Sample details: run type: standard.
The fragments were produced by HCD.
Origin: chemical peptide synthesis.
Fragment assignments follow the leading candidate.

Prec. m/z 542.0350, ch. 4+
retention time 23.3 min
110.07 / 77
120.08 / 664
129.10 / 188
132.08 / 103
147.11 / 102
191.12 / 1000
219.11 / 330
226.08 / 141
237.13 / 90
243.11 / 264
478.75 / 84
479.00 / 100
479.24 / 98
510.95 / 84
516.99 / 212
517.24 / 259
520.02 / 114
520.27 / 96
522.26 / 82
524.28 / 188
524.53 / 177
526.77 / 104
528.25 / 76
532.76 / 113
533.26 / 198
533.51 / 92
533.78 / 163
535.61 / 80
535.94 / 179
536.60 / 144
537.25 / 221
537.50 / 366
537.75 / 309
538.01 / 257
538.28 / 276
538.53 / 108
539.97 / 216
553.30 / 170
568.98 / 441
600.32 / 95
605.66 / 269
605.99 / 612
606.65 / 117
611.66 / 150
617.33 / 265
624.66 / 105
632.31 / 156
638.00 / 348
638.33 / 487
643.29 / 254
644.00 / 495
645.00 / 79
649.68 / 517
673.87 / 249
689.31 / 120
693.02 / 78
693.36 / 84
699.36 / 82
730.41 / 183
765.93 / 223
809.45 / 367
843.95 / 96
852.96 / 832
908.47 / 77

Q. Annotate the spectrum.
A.
- y1 +K, 147.11
- y9++, 553.30
- y10++ +Q, 617.33
- y11++ +I, 673.87
- y12++ +L, 730.41
- y13++ +A, 765.93
- y13+++, 510.95
- y14++ +S, 809.45
- y14+++, 539.97
- y15++ +S, 852.96
- y15+++, 568.98
- y17+++ +NQ, 649.68
- y18++++ +F, 524.28
- b2 +AF, 219.11
- b16+++, 611.66
- y1-H2O, 129.10
- y15-H2O++, 843.95
- b16-NH3++, 908.47
- a2, 191.12
- internal NQ, 243.11
- immonium H, 110.07
- immonium F, 120.08
- y18++++ isotope, 524.53

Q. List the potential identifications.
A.
1. AFNQSSALIQHQRIHTGEK (prob. 99%)